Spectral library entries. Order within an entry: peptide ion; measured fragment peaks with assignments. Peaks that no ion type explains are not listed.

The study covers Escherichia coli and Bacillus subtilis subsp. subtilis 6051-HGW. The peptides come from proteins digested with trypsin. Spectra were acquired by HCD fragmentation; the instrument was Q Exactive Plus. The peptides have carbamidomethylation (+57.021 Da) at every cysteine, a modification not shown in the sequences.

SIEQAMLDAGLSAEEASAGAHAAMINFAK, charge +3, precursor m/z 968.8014
[
(201.123, 47) <b2>
(240.098, 55) <internal EQ-H2O>
(243.134, 10) <internal IE>
(244.092, 12) <internal DAG>
(258.109, 45) <internal EQ>
(311.136, 51) <internal EQA-H2O>
(329.147, 22) <internal EQA>
(330.168, 36) <b3>
(365.220, 11) <y3>
(440.217, 8) <b4-H2O>
(458.225, 26) <b4>
(479.260, 36) <y4>
(511.252, 59) <b5-H2O>
(512.241, 24) <b5-NH3>
(529.263, 60) <b5>
(592.346, 26) <y5>
(642.293, 24) <b6-H2O>
(660.307, 27) <b6>
(723.384, 21) <y6>
(794.426, 32) <y7>
(809.387, 12) <y16^2>
(844.909, 30) <y17^2>
(865.461, 25) <y8>
(888.423, 53) <b8>
(944.957, 34) <y19^2>
(959.441, 7) <b9>
(973.475, 94) <y20^2>
(1002.523, 45) <y9>
(1008.993, 77) <y21^2>
(1066.507, 100) <y22^2>
(1073.559, 10) <y10>
(1123.052, 53) <y23^2>
(1130.576, 53) <y11>
(1188.571, 52) <y24^2>
(1201.626, 35) <y12>
(1224.087, 55) <y25^2>
(1288.640, 59) <y13>
(1352.658, 10) <y27^2>
(1359.677, 30) <y14>
(1488.725, 22) <y15>
(1617.770, 31) <y16>
(1688.792, 23) <y17>
(1775.857, 34) <y18>
]
ID confidence: 99%

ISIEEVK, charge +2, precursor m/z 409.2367
[
(72.081, 24) <Imm-V>
(84.081, 11) <Imm-K-NH3>
(86.097, 100) <Imm-L/I>
(129.102, 15) <y1-H2O>
(130.087, 5) <y1-NH3>
(147.113, 6) <y1>
(173.128, 13) <a2>
(201.123, 9) <b2>
(246.181, 8) <y2>
(259.093, 2) <internal EE>
(372.178, 1) <internal IEE>
(375.224, 1) <y3>
(459.210, 2) <internal SIEE>
(504.263, 4) <y4>
(617.353, 1) <y5>
(704.385, 1) <y6>
]
ID confidence: 99%

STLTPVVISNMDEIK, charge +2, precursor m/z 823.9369
[
(147.112, 3) <y1>
(161.092, 3) <a2>
(169.134, 23) <internal PV-CO>
(171.075, 3) <b2-H2O>
(187.144, 6) <internal TL-CO>
(189.086, 14) <b2>
(197.129, 20) <internal PV>
(215.138, 18) <internal TL>
(260.196, 4) <y2>
(284.160, 42) <b3-H2O>
(296.197, 18) <internal PVV>
(298.177, 11) <internal TPV>
(302.170, 5) <b3>
(385.207, 16) <b4-H2O>
(403.219, 29) <b4>
(622.835, 15) <y11^2>
(749.341, 4) <y6>
(814.926, 4) <prec-H2O^2>
(836.380, 18) <y7>
(949.470, 33) <y8>
(1048.528, 31) <y9>
(1147.600, 10) <y10>
(1244.652, 100) <y11>
(1345.712, 11) <y12>
]
ID confidence: 99%

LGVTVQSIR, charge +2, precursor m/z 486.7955
[
(72.081, 100) <Imm-V>
(84.045, 1) <Imm-Q-NH3>
(86.097, 78) <Imm-L/I>
(143.118, 8) <a2>
(171.113, 23) <b2>
(173.128, 12) <internal VT-CO>
(175.118, 11) <y1>
(183.113, 4) <internal VT-H2O>
(201.123, 12) <internal VT>
(228.133, 1) <internal VQ>
(240.134, 5) <internal GVT-H2O>
(258.144, 6) <internal GVT>
(270.182, 8) <b3>
(288.201, 4) <y2>
(301.684, 2) <y5^2>
(329.184, 1) <internal TVQ>
(353.218, 10) <b4-H2O>
(357.213, 1) <internal GVTV>
(358.209, 1) <y3-NH3>
(371.228, 6) <b4>
(375.234, 12) <y3>
(392.737, 3) <y7-H2O^2>
(421.247, 2) <y8-H2O^2>
(452.285, 2) <b5-H2O>
(477.790, 2) <prec-H2O^2>
(503.293, 36) <y4>
(602.362, 35) <y5>
(703.409, 54) <y6>
(802.475, 6) <y7>
(859.496, 10) <y8>
]
ID confidence: 99%

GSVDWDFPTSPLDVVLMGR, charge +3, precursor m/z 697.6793
[
(145.060, 5) <b2>
(158.092, 6) <y1-NH3>
(159.091, 13) <Imm-W>
(171.112, 9) <internal PT-CO>
(175.118, 13) <y1>
(181.097, 15) <internal PT-H2O>
(183.149, 22) <internal PL-CO>
(187.107, 11) <internal SV>
(199.108, 10) <internal PT>
(211.143, 12) <internal PL>
(226.118, 21) <b3-H2O>
(232.140, 21) <y2>
(268.129, 24) <internal PTS-H2O>
(274.119, 9) <internal DW-CO>
(286.140, 8) <internal PTS>
(302.111, 20) <internal DW>
(326.171, 32) <internal PLD>
(341.145, 5) <b4-H2O>
(346.151, 8) <y3-NH3>
(359.156, 14) <b4>
(363.180, 52) <y3>
(413.201, 12) <internal SPLD>
(417.139, 22) <internal DWD>
(425.238, 11) <internal PLDV>
(476.264, 100) <y4>
(500.284, 26) <y9^2>
(516.210, 6) <internal VDWD>
(524.308, 4) <internal PLDVV>
(527.224, 5) <b5-H2O>
(534.794, 10) <y10-H2O^2>
(543.799, 9) <y10^2>
(545.234, 10) <b5>
(564.211, 5) <internal DWDF>
(575.333, 96) <y5>
(611.302, 33) <internal PTSPLD>
(642.252, 7) <b6-H2O>
(642.853, 24) <y12^2>
(660.264, 10) <b6>
(674.400, 51) <y6>
(789.317, 7) <b7-H2O>
(789.430, 79) <y7>
(807.327, 20) <b7>
(902.509, 26) <y8>
(999.561, 65) <y9>
(1074.451, 9) <b10-H2O>
(1086.594, 28) <y10>
(1092.463, 9) <b10>
(1187.643, 16) <y11>
(1284.687, 14) <y12>
(1417.625, 6) <b13>
]
ID confidence: 99%